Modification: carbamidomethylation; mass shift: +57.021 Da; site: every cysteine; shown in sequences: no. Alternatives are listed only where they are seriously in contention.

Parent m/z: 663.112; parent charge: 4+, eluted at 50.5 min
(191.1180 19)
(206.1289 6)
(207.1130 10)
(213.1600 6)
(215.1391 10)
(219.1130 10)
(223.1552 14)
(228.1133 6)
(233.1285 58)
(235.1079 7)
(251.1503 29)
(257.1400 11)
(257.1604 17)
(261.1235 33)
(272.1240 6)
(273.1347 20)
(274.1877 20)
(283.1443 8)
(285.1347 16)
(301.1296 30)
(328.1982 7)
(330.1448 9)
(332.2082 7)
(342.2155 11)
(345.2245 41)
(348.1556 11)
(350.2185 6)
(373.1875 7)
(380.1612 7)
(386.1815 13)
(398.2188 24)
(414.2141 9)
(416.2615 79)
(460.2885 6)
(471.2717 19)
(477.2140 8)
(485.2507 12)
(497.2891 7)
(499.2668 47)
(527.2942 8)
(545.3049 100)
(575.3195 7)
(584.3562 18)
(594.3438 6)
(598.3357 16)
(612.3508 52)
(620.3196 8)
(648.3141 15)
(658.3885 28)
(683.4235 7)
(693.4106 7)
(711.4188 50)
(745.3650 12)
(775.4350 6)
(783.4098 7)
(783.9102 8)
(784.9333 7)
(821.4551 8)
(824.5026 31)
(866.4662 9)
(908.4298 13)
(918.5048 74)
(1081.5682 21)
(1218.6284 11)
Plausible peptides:
* LTFHIVLPYSFLHYPYIEAAVR (99%)
Modified residues: none; Chemical formula: C131H189N29O30; Calculated mass: 2648.4155 Da; Intensity explained: 87%; Backbone bonds with an ion: 15 of 21; Residues the ladder does not order: L1-T2, F3-H4, P8-Y9, S10-L12, V21-R22
Annotated peaks:
207.1130: int. SF-CO
213.1600: int. IV
215.1391: b2+
223.1552: int. HI-CO
233.1285: int. PY-CO
235.1079: int. SF
251.1503: int. HI
257.1400: int. FH-CO
257.1604: y2-NH3+
261.1235: int. PY
272.1240: int. EAA
273.1347: int. HY-CO
274.1877: y2+
285.1347: int. FH
301.1296: int. HY
328.1982: y3-NH3+
330.1448: int. PYS-H2O
345.2245: y3+
348.1556: int. PYS
350.2185: int. HIV
386.1815: int. TFH
398.2188: int. FHI
414.2141: int. LHY
416.2615: y4+
471.2717: a4+
485.2507: int. SFLH
497.2891: int. FHIV
499.2668: b4+
527.2942: y5-H2O+
545.3049: y5+
584.3562: a5+
594.3438: b5-H2O+
612.3508: b5+
658.3885: y6+
683.4235: a6+
693.4106: b6-H2O+
711.4188: b6+
745.3650: int. PYSFLH
783.4098: y13++
783.9102: y13++ isotope
784.9333: b13++
821.4551: y7+
824.5026: b7+
866.4662: b14++
918.5048: y8+
1081.5682: y9+
1218.6284: y10+

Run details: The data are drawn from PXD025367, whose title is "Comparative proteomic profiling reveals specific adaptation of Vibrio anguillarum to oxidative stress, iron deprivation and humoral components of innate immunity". The study examines how the fish pathogen Vibrio anguillarum adapts its proteome to conditions mimicking vibriosis: growth phase, oxidative stress, iron limitation and exposure to salmon serum (complement). Cell pellets and secretomes were profiled by label-free proteomics. Sample details: organism: Vibrio anguillarum. Proteins were subjected to digestion with trypsin. Spectra were recorded on Q Exactive using HCD fragmentation.